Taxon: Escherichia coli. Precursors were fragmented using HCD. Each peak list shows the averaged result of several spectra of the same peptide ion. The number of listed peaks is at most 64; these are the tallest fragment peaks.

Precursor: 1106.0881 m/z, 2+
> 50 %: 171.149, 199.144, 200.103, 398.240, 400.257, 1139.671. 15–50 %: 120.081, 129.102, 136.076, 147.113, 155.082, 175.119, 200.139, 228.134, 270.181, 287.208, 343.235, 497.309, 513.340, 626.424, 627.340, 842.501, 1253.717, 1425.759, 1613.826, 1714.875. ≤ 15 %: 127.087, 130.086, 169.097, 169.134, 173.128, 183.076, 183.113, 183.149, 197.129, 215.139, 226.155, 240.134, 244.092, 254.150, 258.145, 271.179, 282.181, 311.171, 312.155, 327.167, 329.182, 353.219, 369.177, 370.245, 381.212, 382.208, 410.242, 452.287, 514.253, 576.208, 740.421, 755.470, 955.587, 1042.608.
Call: VVAQVTGMGDNPSLSELIGPVK
Posterior probability: 0.99
Lower-ranked matches: nothing close
Bond coverage: 17 of 21
From protein: ATP synthase gamma chain (atpG, P0ABA6)
Location: 133-154
Protein's organism: Escherichia coli
Peak labels: GP-CO internal 127.087 | y1-H2O+ 129.102 | y1-NH3+ 130.086 | y1+ 147.113 | GP internal 155.082 | PV-CO internal 169.134 | a2+ 171.149 | PV internal 197.129 | b2+ 199.144 | AQ internal 200.103 | QV-CO internal 200.139 | QV internal 228.134 | VTG-H2O internal 240.134 | GPV internal 254.150 | VTG internal 258.145 | b3+ 270.181 | b3+ iso1 271.179 | QVT-H2O internal 311.171 | QVT internal 329.182 | y3+ 343.235 | a4+ 370.245 | b4-NH3+ 381.212 | b4+ 398.240 | y4+ 400.257 | b5+ 497.309 | y5+ 513.340 | PSLSE internal 514.253 | y6+ 626.424 | PSLSEL internal 627.340 | y7+ 755.470 | y8+ 842.501 | y9+ 955.587 | y10+ 1042.608 | y11+ 1139.671 | y12+ 1253.717 | y14+ 1425.759 | y16+ 1613.826 | y17+ 1714.875